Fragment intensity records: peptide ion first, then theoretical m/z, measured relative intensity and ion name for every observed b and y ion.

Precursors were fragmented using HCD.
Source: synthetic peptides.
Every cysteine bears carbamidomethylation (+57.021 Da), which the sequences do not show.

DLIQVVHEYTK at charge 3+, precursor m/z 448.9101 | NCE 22
-----
147.113[0.020] (y1)
229.118[0.220] (b2)
248.160[0.010] (y2)
339.166[0.020] (y5²⁺)
342.202[0.020] (b3)
388.701[0.030] (y6²⁺)
411.224[0.020] (y3)
438.235[0.060] (y7²⁺)
502.264[0.280] (y8²⁺)
540.266[0.020] (y4)
558.806[1.000] (y9²⁺)
677.325[0.050] (y5)
776.394[0.070] (y6)
875.462[0.110] (y7)
-----

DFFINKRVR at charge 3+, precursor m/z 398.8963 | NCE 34
-----
175.119[0.060] (y1)
263.103[0.040] (b2)
274.187[0.020] (y2)
279.695[0.020] (y4²⁺)
336.717[0.090] (y5²⁺)
393.259[0.360] (y6²⁺)
466.793[1.000] (y7²⁺)
540.327[0.050] (y8²⁺)
672.426[0.020] (y5)
-----

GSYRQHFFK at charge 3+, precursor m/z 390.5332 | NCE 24
-----
145.061[0.160] (b2)
147.113[0.290] (y1)
221.128[0.010] (y3²⁺)
232.616[0.010] (b4²⁺)
289.658[0.150] (y4²⁺)
294.181[0.260] (y2)
365.175[0.410] (b6²⁺)
431.738[0.160] (y6²⁺)
438.709[0.470] (b7²⁺)
441.250[0.440] (y3)
464.225[0.070] (b4)
512.243[0.220] (b8²⁺)
513.269[1.000] (y7²⁺)
556.785[0.260] (y8²⁺)
578.309[0.080] (y4)
592.284[0.140] (b5)
729.343[0.260] (b6)
876.411[0.020] (b7)
-----

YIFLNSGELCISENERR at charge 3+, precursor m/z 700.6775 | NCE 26
-----
277.155[0.180] (b2)
424.223[0.080] (b3)
588.793[0.010] (y9²⁺)
681.825[0.060] (y11²⁺)
725.341[0.120] (y12²⁺)
782.363[0.390] (y13²⁺)
838.905[0.270] (y14²⁺)
912.439[1.000] (y15²⁺)
968.981[0.040] (y16²⁺)
-----

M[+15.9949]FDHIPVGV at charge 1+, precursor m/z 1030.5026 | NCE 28
-----
295.111[0.010] (b2)
371.229[0.080] (y4)
410.138[0.030] (b3)
484.313[0.040] (y5)
547.197[0.790] (b4)
621.372[0.030] (y6)
660.281[1.000] (b5)
757.334[0.020] (b6)
856.402[0.070] (b7)
913.424[0.020] (b8)
-----

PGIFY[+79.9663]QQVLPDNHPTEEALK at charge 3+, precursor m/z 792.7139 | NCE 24
-----
147.113[0.060] (y1)
155.081[0.050] (b2)
268.166[0.150] (b3)
415.234[0.050] (b4)
519.764[0.170] (y9²⁺)
625.804[1.000] (y11²⁺)
658.264[0.030] (b5)
682.346[0.400] (y12²⁺)
731.880[0.050] (y13²⁺)
786.322[0.130] (b6)
787.420[0.500] (y7)
795.361[0.350] (b13²⁺)
859.939[0.040] (y15²⁺)
914.381[0.190] (b7)
981.454[0.150] (y16²⁺)
1013.449[0.360] (b8)
1023.454[0.060] (b17²⁺)
1054.988[0.330] (y17²⁺)
1058.972[0.110] (b18²⁺)
1115.514[0.150] (b19²⁺)
1126.533[0.370] (b9)
1140.041[0.060] (y19²⁺)
1250.601[0.390] (y11)
1338.613[0.050] (b11)
1363.685[0.040] (y12)
-----

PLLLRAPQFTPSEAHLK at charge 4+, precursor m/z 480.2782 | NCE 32
-----
147.113[0.110] (y1)
199.132[0.020] (y3²⁺)
211.144[0.410] (b2)
234.650[0.040] (y4²⁺)
260.197[0.100] (y2)
297.210[0.030] (b5²⁺)
324.228[0.110] (b3)
332.729[0.130] (b6²⁺)
381.255[0.070] (b7²⁺)
391.214[0.430] (y7²⁺)
397.256[0.220] (y3)
441.738[0.040] (y8²⁺)
445.285[0.980] (b8²⁺)
468.293[0.230] (y4)
518.819[0.240] (b9²⁺)
569.343[0.090] (b10²⁺)
593.413[0.040] (b5)
597.336[0.230] (y5)
664.450[0.090] (b6)
684.367[0.470] (y6)
781.420[1.000] (y7)
797.939[0.030] (y14²⁺)
882.468[0.060] (y8)
889.562[0.300] (b8)
1029.536[0.020] (y9)
1036.630[0.060] (b9)
1137.678[0.020] (b10)
-----

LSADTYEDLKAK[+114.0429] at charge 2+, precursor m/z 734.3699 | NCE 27
-----
201.123[0.400] (b2)
261.156[0.220] (y1)
332.193[0.440] (y2)
387.187[0.360] (b4)
460.288[0.450] (y3)
488.235[0.140] (b5)
490.756[0.050] (y7²⁺)
541.280[0.060] (y8²⁺)
573.372[0.350] (y4)
598.793[0.070] (y9²⁺)
634.312[0.240] (y10²⁺)
651.298[0.090] (b6)
677.828[0.240] (y11²⁺)
688.399[0.540] (y5)
780.341[0.070] (b7)
817.441[0.930] (y6)
895.368[0.150] (b8)
980.505[1.000] (y7)
1008.452[0.080] (b9)
1081.552[0.550] (y8)
1196.579[0.420] (y9)
1207.584[0.120] (b11)
1267.616[0.390] (y10)
1354.649[0.210] (y11)
-----

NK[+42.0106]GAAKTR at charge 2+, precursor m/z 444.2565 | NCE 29
-----
175.119[0.040] (y1)
276.167[0.060] (y2)
285.156[0.370] (b2)
302.182[0.040] (y6²⁺)
342.177[0.040] (b3)
387.235[0.310] (y7²⁺)
404.262[0.040] (y3)
413.214[0.020] (b4)
475.299[0.100] (y4)
546.336[0.110] (y5)
603.357[1.000] (y6)
773.463[0.040] (y7)
-----

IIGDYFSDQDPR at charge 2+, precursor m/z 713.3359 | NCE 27
-----
175.119[0.020] (y1)
227.175[0.260] (b2)
272.172[1.000] (y2)
284.197[0.040] (b3)
387.199[0.020] (y3)
399.224[0.090] (b4)
514.228[0.010] (y8²⁺)
515.257[0.060] (y4)
562.287[0.030] (b5)
600.252[0.010] (y10²⁺)
630.284[0.050] (y5)
656.794[0.050] (y11²⁺)
709.356[0.030] (b6)
717.316[0.230] (y6)
864.385[0.220] (y7)
1027.448[0.130] (y8)
1142.475[0.050] (y9)
1154.500[0.060] (b10)
1199.496[0.590] (y10)
1312.580[0.030] (y11)
-----

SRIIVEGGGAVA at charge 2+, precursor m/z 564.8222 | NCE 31
-----
189.123[0.140] (y2)
406.735[0.040] (b8²⁺)
435.246[0.090] (b9²⁺)
470.309[0.050] (b4)
470.764[0.030] (b10²⁺)
569.377[0.070] (b5)
698.420[0.080] (b6)
755.441[0.020] (b7)
812.462[0.030] (b8)
869.484[0.370] (b9)
940.521[1.000] (b10)
1039.589[0.020] (b11)
-----